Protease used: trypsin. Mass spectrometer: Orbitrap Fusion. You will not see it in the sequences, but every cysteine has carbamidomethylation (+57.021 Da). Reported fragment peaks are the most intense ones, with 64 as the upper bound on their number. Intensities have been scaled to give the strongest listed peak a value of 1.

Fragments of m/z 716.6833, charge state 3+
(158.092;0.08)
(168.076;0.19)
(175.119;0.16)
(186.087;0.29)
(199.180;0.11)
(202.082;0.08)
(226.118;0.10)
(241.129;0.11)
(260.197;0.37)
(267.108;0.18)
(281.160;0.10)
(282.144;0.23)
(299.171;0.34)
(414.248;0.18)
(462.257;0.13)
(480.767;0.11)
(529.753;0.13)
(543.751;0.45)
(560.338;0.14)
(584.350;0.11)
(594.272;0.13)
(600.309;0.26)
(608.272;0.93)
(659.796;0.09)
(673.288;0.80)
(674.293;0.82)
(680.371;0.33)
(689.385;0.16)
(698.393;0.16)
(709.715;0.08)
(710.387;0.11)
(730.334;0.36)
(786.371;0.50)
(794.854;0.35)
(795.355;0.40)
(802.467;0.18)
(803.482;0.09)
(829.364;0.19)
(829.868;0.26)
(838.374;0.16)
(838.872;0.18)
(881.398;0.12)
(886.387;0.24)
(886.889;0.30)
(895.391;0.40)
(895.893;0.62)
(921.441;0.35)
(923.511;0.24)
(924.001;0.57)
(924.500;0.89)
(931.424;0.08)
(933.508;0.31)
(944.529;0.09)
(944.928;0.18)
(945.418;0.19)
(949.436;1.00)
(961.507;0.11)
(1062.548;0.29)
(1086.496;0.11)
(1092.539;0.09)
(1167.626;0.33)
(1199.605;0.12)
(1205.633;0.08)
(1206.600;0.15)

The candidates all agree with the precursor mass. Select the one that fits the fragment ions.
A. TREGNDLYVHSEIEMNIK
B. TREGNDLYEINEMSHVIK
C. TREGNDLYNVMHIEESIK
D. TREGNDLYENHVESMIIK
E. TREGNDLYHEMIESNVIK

E - TREGNDLYHEMIESNVIK. b and y ion matches: 7 for A, 8 for B, 7 for C, 7 for D and 19 for E.

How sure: confident
Marked peaks: y2 = 260.197 | y5 = 560.338 | y6 = 689.385 | y7 = 802.467 | y8 = 933.508 | y9 = 1062.548 | y10 = 1199.605 | y10++ = 600.309 | b6 = 673.288 | b7 = 786.371 | b8 = 949.436 | b9 = 1086.496 | b9++ = 543.751 | b10++ = 608.272 | b12++ = 730.334 | b13++ = 794.854 | b14++ = 838.374 | b15++ = 895.391 | b16++ = 944.928 | b2-NH3 = 241.129 | b8-H2O = 931.424 | b14-H2O++ = 829.364 | b14-NH3++ = 829.868 | b15-H2O++ = 886.387 | b15-NH3++ = 886.889 | a8 = 921.441 | int SN = 202.082 | int HE = 267.108 | b13++ M+1 = 795.355 | b14++ M+1 = 838.872 | b15++ M+1 = 895.893